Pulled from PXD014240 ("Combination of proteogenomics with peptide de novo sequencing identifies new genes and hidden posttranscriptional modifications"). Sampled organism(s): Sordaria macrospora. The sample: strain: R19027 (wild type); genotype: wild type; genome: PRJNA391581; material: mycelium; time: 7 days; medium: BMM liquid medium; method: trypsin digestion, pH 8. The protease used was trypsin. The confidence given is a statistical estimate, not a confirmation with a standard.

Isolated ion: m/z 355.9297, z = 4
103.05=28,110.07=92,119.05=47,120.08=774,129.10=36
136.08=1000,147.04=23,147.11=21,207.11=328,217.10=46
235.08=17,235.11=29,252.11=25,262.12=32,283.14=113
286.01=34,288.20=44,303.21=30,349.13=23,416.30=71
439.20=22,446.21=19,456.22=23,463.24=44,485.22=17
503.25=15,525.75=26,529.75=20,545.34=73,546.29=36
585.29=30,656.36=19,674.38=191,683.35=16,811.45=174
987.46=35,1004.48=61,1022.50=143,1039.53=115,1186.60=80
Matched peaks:
147.11 → y1 +K
303.21 → y2 +R
416.30 → y3 +I
545.34 → y4 +E
674.38 → y5 +E
811.45 → y6 +H
463.24 → y7²⁺ +N
1039.53 → y8 +N
1186.60 → y9 +F
235.11 → b2 +AY
129.10 → y1-H2O
1022.50 → y8-NH3
585.29 → y9-NH3²⁺
217.10 → b2-H2O
207.11 → a2
252.11 → internal-NH
262.12 → internal-FN
110.07 → Imm-H
120.08 → Imm-F
136.08 → Imm-Y
Possible sequences:
1. AYFNNHEEIRK (prob. 0.99)
Modified residues: none
Elemental formula: C63H93N19O19
Matched intensity: 84%
Backbone bonds with an ion: 9 of 10
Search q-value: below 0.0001
From protein: Intracellular protein transport protein (SMACR_02371, A0A8S8ZQM3)
Protein positions: 406-416
Species: Sordaria macrospora
Measured neutral mass: 1419.690 Da
Order not fixed by the main ion series: A1-Y2